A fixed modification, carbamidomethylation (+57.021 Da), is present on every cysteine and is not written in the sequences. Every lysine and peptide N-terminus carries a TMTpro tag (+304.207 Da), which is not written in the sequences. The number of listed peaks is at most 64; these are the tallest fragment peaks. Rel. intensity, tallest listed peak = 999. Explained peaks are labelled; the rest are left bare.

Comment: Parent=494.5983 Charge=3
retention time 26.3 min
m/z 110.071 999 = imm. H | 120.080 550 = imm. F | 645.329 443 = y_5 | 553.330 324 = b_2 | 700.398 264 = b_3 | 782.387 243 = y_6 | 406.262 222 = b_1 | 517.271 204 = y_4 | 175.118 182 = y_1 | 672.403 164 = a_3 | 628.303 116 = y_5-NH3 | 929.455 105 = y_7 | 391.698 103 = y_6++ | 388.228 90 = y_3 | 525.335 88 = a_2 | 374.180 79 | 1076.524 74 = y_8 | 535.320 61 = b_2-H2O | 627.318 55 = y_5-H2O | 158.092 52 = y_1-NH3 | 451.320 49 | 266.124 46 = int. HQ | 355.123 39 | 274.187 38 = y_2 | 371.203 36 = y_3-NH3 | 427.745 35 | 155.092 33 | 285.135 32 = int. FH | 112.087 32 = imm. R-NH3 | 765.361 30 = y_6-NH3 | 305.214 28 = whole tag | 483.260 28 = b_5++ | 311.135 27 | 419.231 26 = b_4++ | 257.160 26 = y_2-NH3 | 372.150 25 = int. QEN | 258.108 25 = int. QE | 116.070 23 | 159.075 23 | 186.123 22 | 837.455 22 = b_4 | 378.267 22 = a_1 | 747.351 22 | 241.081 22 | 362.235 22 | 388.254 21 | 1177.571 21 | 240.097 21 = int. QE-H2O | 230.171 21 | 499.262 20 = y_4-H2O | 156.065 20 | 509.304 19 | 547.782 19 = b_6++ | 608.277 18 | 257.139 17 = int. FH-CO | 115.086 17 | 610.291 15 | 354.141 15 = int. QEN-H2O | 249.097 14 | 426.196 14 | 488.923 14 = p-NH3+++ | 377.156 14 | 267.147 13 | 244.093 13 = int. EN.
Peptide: TFFHQENVR
ID confidence: secure
Elemental formula: C61[13C]7H101N17[15N]2O18
Calculated monoisotopic mass: 1480.7748 Da
Precursor error: -1.1 ppm
Bond coverage: 8 of 8
Measured neutral mass: 1480.773 Da
Stretches of unproven order: none

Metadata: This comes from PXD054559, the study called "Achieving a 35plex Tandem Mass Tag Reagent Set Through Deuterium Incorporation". The sample is from Homo sapiens. Sample details: material: cells. The protease used was trypsin. Dissociation method: HCD.